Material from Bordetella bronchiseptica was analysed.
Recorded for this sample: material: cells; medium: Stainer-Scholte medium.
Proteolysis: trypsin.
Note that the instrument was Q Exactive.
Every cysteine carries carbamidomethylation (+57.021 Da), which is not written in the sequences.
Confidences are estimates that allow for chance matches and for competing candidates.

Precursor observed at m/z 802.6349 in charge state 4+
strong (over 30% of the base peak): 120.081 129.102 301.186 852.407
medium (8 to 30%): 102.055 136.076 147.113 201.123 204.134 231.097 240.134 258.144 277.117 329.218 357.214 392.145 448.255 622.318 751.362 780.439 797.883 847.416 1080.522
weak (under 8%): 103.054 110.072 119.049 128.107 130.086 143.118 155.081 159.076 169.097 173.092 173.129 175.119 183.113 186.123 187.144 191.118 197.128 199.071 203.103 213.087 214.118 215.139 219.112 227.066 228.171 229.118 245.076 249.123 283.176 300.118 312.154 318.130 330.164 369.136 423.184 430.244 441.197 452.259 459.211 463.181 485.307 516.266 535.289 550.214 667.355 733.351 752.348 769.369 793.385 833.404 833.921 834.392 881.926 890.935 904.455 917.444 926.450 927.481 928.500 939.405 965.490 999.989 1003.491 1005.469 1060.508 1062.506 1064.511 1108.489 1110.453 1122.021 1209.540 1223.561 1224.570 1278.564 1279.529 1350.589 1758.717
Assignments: immonium F 120.081, y3+ 301.186, y1-H2O+ 129.102, y8+ 852.407, y2+ 204.134, b2+ 201.123, y7+ 751.362, y6+ 622.318, a4+ 329.218, FED internal 392.145, y4+ 448.255, y1+ 147.113, b4+ 357.214, FE internal 277.117, b3+ 258.144, b15++ 797.883, y10+ 1080.522, b16++ 847.416, immonium E 102.055, b3-H2O+ 240.134, TE internal 231.097, b17-H2O++ 881.926, b18++ 926.450, b21++ 1122.021, a2+ 173.129, y3-H2O+ 283.176, b17++ 890.935, immonium H 110.072, b18-H2O++ 917.444, y1-NH3+ 130.086, y5+ 535.289, IT internal 215.139, FE-CO internal 249.123, TE-CO internal 203.103, AF-CO internal 191.118, y9+ 965.490, AF internal 219.112, PG internal 155.081, TG internal 159.076, DIT-H2O internal 312.154, ED internal 245.076, y8-H2O+ 834.392, IT-CO internal 187.144, y2-H2O+ 186.123, b19++ 999.989, b5+ 485.307, IT-H2O internal 197.128, y10-H2O+ 1062.506, DI internal 229.118, b14++ 769.369, y7-H2O+ 733.351, y4-H2O+ 430.244, DIT internal 330.164, b20++ 1064.511, b2-H2O+ 183.113, TE-H2O internal 213.087, VK internal 228.171, ED-H2O internal 227.066, TES-H2O internal 300.118, TES internal 318.130, AFED internal 463.181, EDIT internal 459.211
Peptide call: VTGVKPGFNQHEENGVSAFEDITESSFPGK, 99%
Mods: none
Chemical formula: C141H211N37O49
Bonds covered: 20 of 29
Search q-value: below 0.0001
Neutral mass: 3206.510 Da
Stretches of unproven order: V1-T2, P6-N14